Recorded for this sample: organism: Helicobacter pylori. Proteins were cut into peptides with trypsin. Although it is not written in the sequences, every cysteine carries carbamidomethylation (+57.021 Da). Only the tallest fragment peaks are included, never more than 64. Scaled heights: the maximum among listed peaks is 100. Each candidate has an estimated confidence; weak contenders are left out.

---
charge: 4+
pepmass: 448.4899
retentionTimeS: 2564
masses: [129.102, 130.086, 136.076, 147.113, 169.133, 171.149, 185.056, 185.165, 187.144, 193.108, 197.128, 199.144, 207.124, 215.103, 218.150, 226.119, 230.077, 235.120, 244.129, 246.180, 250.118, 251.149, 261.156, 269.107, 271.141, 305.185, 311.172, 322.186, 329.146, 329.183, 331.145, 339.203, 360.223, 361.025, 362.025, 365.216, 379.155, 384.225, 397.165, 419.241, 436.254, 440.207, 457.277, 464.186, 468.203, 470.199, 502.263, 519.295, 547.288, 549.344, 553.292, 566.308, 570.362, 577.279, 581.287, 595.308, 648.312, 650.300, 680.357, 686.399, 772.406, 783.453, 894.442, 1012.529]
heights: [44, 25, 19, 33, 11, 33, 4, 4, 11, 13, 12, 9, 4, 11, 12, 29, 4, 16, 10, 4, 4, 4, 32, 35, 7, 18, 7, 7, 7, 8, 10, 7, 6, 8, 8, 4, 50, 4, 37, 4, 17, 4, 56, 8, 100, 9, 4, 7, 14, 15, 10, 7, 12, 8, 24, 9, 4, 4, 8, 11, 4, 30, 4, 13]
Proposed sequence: HMQALVVDNPHLAFAK (0.99)
Modifications: none
Theoretical neutral mass: 1789.9298 Da
Mass error: +0.4 ppm
From protein: UDP-3-O-acylglucosamine N-acyltransferase (lpxD, A0A7G1HLR7)
Protein's organism: Helicobacter pylori
Peak annotations:
129.102  y1-18
130.086  y1-17
147.113  y1
171.149  internal VV-28
199.144  internal VV
207.124  internal PH-28
215.103  internal VD
218.150  y2
230.077  internal DN
235.120  internal PH
251.149  internal HL
269.107  b2
322.186  internal HLA
329.146  internal VDN
331.145  internal MQA
365.216  y3
379.155  b3-18
397.165  b3
419.241  internal PHLA
436.254  y4
440.207  a4
464.186  internal DNPH
468.203  b4
547.288  y10-18(2+)
549.344  y5
553.292  a5
566.308  internal PHLAF
581.287  b5
680.357  b6
686.399  y6
783.453  y7
894.442  b8
1012.529  y9